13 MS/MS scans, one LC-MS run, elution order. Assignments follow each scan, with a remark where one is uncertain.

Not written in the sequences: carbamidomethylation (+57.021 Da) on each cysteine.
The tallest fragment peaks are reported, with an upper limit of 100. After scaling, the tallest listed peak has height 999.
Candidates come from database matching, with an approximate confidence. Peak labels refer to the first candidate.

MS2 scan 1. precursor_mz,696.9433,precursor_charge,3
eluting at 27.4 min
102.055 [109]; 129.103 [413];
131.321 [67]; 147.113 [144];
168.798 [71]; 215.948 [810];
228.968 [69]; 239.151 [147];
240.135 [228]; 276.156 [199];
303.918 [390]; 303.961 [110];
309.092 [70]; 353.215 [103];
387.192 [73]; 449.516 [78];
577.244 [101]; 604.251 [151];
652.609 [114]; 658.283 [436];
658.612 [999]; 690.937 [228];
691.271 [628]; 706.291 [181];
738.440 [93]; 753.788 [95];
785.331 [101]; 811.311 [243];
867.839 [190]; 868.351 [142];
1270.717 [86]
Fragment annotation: none made
Leading candidate: none found

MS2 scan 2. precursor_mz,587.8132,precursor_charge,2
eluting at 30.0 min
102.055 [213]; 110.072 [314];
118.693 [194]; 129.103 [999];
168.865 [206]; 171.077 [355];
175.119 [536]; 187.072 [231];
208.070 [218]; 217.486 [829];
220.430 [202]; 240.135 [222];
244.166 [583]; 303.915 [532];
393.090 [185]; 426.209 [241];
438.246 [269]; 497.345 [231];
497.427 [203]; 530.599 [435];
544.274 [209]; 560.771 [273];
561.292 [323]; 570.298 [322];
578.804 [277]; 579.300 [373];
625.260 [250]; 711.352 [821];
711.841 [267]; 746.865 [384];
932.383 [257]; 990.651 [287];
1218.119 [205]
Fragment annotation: none made
Leading candidate: unassigned

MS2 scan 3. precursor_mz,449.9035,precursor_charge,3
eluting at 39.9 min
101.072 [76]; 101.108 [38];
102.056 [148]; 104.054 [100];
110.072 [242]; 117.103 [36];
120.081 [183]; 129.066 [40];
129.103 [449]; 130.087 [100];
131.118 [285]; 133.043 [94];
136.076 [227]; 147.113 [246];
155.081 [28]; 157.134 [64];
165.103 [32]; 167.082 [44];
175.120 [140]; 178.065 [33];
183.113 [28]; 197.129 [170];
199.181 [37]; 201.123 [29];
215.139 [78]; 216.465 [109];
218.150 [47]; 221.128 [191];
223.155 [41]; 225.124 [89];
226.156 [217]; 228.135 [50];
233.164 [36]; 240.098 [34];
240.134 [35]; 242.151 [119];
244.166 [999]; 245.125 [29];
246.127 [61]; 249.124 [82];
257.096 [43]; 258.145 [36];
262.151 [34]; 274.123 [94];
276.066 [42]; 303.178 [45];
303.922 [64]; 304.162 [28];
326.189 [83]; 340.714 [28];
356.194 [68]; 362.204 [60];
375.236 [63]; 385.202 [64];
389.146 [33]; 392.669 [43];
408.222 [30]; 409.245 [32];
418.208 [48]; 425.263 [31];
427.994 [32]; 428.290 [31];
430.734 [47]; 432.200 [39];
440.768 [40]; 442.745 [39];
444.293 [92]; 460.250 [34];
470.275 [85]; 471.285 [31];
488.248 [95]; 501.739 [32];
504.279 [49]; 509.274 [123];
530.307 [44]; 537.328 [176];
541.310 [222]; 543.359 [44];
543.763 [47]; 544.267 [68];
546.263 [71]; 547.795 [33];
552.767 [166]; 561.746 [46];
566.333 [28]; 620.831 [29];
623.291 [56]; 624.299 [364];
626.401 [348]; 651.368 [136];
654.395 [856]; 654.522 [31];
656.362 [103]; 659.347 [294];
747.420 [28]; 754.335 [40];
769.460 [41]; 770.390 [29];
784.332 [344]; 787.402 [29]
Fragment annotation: Q immonium = 101.072 | E immonium = 102.056 | H immonium = 110.072 | a1 = 133.043 | y1 = 175.120 | y6++ = 340.714 | y7++ = 409.245 | y4 = 444.293 | y9++ = 530.307 | y5 = 543.359
Leading candidate: CQLEHHVGVLR
Chance of being right: 65%
Alternative assignments: anything else [35%]
Likely also present: LCDFGSAK, charge 2, m/z 449.21; its peaks: y1 = 147.113 | y2 = 218.150 | b2 = 274.123 | y4 = 362.204 | y5 = 509.274 | y6 = 624.299 | y7 = 784.332

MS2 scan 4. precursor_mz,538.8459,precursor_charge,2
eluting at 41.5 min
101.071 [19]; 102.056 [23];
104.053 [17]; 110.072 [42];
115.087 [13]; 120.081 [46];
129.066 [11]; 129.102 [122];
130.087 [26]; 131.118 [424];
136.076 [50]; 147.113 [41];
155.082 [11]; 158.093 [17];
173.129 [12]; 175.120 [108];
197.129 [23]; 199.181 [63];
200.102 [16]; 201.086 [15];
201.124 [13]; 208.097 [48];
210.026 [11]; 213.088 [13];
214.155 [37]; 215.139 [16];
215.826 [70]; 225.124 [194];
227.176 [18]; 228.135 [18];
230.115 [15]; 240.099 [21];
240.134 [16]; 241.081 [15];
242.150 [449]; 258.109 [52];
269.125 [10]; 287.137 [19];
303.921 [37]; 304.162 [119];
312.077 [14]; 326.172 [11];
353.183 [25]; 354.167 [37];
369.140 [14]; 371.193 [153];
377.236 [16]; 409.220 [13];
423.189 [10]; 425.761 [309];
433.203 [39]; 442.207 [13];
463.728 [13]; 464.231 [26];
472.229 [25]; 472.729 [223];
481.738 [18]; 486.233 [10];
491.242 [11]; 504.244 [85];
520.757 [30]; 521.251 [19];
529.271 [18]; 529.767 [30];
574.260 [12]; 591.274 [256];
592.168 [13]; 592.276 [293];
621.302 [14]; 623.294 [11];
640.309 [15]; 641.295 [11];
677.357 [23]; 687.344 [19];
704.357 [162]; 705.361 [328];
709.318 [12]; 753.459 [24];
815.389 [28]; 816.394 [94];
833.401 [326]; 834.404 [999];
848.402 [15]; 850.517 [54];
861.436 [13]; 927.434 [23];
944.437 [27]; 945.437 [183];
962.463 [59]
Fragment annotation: none made
Leading candidate: not identified

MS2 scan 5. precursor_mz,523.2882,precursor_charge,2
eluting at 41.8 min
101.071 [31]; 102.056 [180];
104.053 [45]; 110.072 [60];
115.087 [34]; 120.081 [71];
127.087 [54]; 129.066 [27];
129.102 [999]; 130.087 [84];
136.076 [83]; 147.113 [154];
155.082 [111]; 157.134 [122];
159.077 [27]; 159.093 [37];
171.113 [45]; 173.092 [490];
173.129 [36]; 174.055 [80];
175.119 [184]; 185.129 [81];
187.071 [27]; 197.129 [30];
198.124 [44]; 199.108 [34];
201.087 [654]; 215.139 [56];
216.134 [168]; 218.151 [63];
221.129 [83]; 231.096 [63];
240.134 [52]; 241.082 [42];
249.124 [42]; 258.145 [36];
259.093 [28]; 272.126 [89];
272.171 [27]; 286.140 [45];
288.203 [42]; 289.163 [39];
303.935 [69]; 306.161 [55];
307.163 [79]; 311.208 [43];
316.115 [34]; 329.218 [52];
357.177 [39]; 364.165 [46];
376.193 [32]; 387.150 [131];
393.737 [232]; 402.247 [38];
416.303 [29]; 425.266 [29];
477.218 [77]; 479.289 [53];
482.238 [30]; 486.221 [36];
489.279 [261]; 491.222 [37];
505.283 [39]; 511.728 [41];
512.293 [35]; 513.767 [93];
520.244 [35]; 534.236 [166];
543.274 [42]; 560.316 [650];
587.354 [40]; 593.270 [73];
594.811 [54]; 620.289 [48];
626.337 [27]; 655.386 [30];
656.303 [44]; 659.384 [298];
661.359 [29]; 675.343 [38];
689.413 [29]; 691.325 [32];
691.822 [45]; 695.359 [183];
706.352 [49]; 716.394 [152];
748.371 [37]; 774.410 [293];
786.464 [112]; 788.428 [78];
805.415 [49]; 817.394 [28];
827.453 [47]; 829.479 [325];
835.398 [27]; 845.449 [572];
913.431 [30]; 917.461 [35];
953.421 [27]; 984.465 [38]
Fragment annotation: E immonium = 102.056 | y1-H2O = 129.102 | y1-NH3 = 130.087 | y1 = 147.113 | y2 = 218.151 | b2-H2O = 240.134 | b2 = 258.145 | y6 = 659.384 | y7 = 788.428
Leading candidate: KEEDRVAAK
Chance of being right: 65%
Alternative assignments: anything else [35%]
Likely also present: AEADVASLNR, charge 2, m/z 523.27; its peaks: y1 = 175.119 | b2 = 201.087 | b3 = 272.126 | y2 = 289.163 | b4 = 387.150 | y3 = 402.247 | b5 = 486.221 | y4 = 489.279 | y5 = 560.316 | y7 = 774.410 | y8 = 845.449

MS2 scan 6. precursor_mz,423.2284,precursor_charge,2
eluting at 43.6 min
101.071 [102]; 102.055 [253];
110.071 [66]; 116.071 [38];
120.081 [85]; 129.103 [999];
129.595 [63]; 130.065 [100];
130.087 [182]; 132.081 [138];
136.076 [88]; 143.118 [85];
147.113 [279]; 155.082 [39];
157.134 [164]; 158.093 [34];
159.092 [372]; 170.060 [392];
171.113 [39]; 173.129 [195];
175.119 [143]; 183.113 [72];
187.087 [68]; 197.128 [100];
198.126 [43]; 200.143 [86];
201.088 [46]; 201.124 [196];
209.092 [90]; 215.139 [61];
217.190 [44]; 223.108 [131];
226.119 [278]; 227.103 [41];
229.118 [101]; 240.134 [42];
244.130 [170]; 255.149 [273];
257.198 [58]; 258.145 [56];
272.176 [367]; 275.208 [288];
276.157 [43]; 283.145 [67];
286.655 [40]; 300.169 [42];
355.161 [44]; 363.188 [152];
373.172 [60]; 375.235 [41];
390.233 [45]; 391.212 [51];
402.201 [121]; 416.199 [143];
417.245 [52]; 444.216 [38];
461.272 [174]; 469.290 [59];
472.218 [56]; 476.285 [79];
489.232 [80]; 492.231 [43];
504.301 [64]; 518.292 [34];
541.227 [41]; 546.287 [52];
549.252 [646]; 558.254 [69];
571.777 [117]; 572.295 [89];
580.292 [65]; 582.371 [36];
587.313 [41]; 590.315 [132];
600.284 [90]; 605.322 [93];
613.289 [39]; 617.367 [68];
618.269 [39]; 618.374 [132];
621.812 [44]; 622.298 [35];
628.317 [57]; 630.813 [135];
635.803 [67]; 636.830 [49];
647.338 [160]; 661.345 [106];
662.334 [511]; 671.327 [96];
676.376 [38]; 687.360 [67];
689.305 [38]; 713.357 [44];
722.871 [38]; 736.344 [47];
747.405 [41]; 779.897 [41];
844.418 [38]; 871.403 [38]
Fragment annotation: none made
Leading candidate: unassigned

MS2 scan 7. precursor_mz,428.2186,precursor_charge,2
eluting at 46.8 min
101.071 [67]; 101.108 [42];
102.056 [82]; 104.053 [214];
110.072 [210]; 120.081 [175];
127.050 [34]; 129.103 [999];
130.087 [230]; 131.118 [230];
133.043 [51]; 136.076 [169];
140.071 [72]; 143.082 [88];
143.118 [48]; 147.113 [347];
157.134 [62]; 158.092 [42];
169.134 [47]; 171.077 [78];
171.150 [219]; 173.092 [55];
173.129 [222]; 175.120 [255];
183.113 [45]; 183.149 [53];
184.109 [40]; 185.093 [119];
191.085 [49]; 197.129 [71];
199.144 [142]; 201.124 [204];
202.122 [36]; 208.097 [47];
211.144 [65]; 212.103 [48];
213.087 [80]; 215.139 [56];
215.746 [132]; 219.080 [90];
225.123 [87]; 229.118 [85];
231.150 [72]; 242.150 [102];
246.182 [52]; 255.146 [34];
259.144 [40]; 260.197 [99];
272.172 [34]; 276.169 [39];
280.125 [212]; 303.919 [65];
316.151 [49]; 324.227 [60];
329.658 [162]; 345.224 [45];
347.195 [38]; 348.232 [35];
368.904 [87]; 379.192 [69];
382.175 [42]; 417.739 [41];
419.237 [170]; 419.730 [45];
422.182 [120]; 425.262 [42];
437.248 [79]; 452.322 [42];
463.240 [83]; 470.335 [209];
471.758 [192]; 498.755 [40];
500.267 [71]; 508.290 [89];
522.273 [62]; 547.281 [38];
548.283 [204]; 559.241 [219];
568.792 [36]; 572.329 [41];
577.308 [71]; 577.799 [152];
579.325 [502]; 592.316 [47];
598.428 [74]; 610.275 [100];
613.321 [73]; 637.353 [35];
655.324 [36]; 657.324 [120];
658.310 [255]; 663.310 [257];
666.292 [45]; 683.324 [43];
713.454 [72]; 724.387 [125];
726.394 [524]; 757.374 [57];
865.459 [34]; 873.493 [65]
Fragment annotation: none made
Leading candidate: not identified

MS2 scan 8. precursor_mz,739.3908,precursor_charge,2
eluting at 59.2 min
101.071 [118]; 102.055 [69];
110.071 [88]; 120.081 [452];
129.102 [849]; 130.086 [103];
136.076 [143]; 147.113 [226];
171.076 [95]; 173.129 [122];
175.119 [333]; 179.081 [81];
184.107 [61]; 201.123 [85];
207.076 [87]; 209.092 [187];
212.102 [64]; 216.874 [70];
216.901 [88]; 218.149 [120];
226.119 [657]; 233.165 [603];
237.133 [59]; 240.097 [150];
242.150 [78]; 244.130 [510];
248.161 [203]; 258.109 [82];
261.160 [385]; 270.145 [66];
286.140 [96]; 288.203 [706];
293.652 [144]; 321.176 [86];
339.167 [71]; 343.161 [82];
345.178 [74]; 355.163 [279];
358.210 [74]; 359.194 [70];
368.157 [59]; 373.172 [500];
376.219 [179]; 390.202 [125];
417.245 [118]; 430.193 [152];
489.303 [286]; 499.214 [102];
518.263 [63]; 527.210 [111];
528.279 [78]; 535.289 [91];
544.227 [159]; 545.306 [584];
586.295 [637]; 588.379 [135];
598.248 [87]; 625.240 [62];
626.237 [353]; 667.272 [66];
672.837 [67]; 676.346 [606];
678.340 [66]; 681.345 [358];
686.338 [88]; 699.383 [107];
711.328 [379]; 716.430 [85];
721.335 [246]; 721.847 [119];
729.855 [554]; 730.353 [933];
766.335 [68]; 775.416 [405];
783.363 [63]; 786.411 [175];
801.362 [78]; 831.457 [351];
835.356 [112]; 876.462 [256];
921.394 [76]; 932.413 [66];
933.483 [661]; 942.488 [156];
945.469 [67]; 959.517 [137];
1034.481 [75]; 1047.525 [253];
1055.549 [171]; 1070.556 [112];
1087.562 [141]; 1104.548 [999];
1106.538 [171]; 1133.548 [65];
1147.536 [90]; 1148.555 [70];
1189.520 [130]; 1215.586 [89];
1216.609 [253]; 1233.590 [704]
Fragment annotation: none made
Leading candidate: no confident match
A peptide near this m/z would explain some peaks: FLEQQNQVLQTK, charge 2, m/z 738.40; its peaks: y1 = 147.113 | y2 = 248.161 | b2 = 261.160 | y3 = 376.219 | b3 = 390.202 | y4 = 489.303 | b4 = 518.263 | y6 = 716.430

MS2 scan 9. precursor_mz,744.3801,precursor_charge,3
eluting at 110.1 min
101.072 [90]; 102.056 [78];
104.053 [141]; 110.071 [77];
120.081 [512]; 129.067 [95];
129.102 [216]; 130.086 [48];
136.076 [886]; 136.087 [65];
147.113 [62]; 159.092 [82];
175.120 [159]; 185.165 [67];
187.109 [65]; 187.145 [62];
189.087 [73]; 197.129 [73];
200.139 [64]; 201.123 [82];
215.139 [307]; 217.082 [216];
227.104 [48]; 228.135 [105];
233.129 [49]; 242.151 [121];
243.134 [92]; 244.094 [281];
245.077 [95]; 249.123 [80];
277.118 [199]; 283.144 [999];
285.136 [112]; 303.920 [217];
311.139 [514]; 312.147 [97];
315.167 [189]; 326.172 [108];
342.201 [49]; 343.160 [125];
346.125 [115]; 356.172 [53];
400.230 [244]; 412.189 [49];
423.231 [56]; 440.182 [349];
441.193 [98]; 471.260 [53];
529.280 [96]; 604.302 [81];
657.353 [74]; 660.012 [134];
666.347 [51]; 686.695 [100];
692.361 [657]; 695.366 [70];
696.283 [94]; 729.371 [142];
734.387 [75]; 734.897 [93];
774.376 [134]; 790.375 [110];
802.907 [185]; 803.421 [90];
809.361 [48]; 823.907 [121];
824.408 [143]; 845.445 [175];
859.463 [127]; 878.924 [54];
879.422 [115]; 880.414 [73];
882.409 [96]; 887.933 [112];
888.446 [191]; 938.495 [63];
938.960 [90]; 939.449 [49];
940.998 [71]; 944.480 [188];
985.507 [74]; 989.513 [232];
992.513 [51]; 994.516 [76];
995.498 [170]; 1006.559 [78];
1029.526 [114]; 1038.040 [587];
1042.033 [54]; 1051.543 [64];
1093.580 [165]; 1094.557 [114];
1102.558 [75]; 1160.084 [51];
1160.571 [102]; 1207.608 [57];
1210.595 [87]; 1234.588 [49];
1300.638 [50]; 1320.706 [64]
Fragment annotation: none made
Leading candidate: unknown
A peptide near this m/z would explain some peaks: YFEITDEPPYIHFLNTFTSKEPQR, charge 4, m/z 743.87; its peaks: y1 = 175.120 | b2 = 311.139 | y3 = 400.230 | b3 = 440.182 | y7 = 845.445 | y8 = 992.513 | y10 = 1207.608

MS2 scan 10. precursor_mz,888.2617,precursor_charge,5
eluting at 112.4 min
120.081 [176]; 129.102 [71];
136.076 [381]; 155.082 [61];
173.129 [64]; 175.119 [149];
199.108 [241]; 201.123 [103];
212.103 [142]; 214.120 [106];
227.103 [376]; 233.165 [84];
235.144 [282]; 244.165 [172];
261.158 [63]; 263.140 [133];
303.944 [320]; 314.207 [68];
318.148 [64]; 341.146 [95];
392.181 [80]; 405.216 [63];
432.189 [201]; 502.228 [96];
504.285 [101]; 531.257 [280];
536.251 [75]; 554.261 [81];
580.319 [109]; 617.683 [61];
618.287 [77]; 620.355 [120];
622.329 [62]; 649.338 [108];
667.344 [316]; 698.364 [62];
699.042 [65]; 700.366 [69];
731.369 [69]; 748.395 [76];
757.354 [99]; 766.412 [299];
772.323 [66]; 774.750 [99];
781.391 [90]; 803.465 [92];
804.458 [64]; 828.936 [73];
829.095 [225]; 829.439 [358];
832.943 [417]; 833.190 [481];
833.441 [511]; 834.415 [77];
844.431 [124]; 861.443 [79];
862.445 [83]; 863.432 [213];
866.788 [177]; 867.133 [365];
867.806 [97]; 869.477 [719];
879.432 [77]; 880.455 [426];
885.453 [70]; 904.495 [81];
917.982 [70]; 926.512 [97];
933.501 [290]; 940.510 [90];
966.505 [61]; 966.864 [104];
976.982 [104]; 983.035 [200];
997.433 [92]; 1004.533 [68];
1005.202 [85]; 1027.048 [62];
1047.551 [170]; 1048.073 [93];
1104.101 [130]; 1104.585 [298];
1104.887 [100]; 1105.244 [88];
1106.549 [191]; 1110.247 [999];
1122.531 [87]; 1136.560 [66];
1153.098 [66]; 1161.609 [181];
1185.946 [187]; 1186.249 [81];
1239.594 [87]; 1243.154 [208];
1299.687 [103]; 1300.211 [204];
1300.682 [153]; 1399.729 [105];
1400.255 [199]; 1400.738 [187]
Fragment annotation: none made
Leading candidate: not identified

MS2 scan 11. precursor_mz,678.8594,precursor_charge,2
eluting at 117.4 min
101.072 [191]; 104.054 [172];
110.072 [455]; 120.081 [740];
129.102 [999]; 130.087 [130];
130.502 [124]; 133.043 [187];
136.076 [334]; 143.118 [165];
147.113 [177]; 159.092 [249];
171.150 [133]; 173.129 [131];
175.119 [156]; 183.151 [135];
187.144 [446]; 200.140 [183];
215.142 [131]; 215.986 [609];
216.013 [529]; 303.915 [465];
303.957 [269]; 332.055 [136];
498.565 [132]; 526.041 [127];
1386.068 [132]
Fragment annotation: none made
Leading candidate: none found

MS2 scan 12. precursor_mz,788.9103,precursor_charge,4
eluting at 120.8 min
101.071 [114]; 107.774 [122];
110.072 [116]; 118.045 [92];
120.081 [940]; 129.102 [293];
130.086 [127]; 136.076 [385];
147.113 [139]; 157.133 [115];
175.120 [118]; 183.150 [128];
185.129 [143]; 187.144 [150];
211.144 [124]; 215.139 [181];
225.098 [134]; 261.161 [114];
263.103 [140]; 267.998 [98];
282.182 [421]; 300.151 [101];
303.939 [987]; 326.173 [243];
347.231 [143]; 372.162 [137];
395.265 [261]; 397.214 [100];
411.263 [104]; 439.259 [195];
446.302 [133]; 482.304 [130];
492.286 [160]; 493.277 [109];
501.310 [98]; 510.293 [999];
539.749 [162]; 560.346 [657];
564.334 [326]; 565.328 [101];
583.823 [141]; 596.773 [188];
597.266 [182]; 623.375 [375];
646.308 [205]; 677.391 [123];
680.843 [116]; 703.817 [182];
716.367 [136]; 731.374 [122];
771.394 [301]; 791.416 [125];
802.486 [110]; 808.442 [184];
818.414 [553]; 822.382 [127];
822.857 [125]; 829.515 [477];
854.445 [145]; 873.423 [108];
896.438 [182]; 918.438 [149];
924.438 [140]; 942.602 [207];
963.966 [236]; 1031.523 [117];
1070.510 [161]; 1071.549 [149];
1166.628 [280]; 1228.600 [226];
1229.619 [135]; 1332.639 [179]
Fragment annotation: Q immonium = 101.071 | H immonium = 110.072 | F immonium = 120.081 | y1-H2O = 129.102 | y1-NH3 = 130.086 | y1 = 147.113 | y4-NH3++ = 215.139 | y3 = 347.231 | y4 = 446.302 | b9++ = 539.749 | y11-NH3++ = 564.334 | b10++ = 596.773 | b11++ = 646.308 | b12++ = 703.817 | b15-H2O++ = 822.382 | b15-NH3++ = 822.857 | y8 = 829.515 | y9 = 942.602
Leading candidate: MSHHVWTAQNVDPASFLSTTLGNVLVTVK
Chance of being right: 90%
Elemental formula: C141H222N38O42S; Share of listed intensity explained: 27%; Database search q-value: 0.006

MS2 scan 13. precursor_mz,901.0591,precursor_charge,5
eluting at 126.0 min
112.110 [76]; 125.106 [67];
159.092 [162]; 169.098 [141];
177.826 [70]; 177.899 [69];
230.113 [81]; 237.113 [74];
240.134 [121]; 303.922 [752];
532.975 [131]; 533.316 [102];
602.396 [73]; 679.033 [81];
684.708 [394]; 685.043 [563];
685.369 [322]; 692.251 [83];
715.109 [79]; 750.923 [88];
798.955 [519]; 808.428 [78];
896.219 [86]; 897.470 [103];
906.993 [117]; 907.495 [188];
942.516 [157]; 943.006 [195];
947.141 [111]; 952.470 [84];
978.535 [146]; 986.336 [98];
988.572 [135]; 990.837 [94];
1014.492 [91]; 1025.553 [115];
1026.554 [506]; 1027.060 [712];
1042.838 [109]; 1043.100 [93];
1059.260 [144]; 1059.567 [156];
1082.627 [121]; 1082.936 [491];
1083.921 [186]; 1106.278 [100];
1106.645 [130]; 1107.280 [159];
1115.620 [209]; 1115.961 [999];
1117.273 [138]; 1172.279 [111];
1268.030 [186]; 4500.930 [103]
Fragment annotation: none made
Leading candidate: unidentified

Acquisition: The sample is from Mus musculus. Conditions of this sample: genotype: wild type; health: healthy. Cleavage enzyme: trypsin. For these measurements the instrument was Q Exactive HF-X and fragmentation was done by HCD.